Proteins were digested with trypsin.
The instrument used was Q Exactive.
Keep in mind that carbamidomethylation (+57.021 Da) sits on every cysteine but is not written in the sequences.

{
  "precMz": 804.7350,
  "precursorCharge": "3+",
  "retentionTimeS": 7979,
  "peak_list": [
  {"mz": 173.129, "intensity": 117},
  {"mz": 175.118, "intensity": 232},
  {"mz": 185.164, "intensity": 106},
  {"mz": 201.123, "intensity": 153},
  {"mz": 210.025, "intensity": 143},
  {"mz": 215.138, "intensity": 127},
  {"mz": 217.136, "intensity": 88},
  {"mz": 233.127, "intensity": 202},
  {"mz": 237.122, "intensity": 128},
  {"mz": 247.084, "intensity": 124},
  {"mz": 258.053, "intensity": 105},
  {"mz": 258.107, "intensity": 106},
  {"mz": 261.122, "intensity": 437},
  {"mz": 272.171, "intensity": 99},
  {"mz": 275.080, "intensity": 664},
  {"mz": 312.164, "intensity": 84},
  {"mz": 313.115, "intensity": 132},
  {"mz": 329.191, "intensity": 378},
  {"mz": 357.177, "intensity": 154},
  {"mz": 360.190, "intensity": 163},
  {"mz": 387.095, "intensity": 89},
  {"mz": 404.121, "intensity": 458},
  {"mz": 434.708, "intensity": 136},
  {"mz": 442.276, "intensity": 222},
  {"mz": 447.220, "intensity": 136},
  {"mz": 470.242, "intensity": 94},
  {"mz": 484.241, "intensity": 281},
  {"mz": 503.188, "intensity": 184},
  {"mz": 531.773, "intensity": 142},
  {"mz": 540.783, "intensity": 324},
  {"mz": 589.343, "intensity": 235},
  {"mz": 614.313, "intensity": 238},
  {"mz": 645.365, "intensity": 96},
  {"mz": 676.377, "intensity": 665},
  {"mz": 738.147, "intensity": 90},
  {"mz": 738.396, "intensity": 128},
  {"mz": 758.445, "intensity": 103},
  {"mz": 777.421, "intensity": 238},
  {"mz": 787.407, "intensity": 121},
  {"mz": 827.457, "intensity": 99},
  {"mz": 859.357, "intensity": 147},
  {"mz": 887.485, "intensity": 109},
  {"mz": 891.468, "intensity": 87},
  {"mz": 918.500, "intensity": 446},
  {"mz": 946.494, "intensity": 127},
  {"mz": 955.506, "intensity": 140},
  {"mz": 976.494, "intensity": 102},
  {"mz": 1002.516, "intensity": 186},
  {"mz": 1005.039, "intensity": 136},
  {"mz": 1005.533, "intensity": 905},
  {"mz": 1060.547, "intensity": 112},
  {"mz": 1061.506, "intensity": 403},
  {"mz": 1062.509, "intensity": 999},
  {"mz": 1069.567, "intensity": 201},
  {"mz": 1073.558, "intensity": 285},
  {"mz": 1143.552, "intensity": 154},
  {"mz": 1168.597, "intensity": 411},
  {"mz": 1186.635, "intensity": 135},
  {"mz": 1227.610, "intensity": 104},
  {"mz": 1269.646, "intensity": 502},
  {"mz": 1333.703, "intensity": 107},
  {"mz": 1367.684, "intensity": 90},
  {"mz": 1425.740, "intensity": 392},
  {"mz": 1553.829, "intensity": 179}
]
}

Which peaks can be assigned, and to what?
[(175.118, "y1"), (272.171, "y2"), (329.191, "y3"), (442.276, "y4"), (589.343, "y5"), (676.377, "y6"), (918.500, "y8"), (1005.533, "y9"), (1168.597, "y10"), (1269.646, "y11"), (1425.740, "y13"), (1553.829, "y14"), (777.421, "y14^2+"), (955.506, "y17^2+"), (1005.039, "y18^2+"), (1069.567, "y19^2+"), (275.080, "b2"), (404.121, "b3"), (503.188, "b4"), (859.357, "b7"), (1143.552, "b10"), (312.164, "y3-NH3"), (787.407, "y7-H2O"), (946.494, "y17-H2O^2+"), (1060.547, "y19-H2O^2+"), (258.053, "b2-NH3"), (387.095, "b3-NH3"), (1062.509, "b19-NH3^2+"), (247.084, "a2"), (173.129, "int. VT-CO"), (201.123, "int. VT"), (258.107, "int. EQ"), (357.177, "int. VEQ")]

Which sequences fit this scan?
NCEVEQVKGVTYSLESFLGPR
Posterior probability: 99%

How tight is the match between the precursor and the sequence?
The computed m/z is 804.7336; the error is therefore +1.7 ppm.

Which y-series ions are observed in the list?
y1, y2, y3, y4, y5, y6, y8, y9, y10, y11, y13, y14, y17, y18 and y19.

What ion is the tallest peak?
The peak at m/z 1062.509 is assigned to b19-NH3^2+, which represents the first 19 residues (NCEVEQVKGVTYSLESFLG), charge 2+ after loss of ammonia.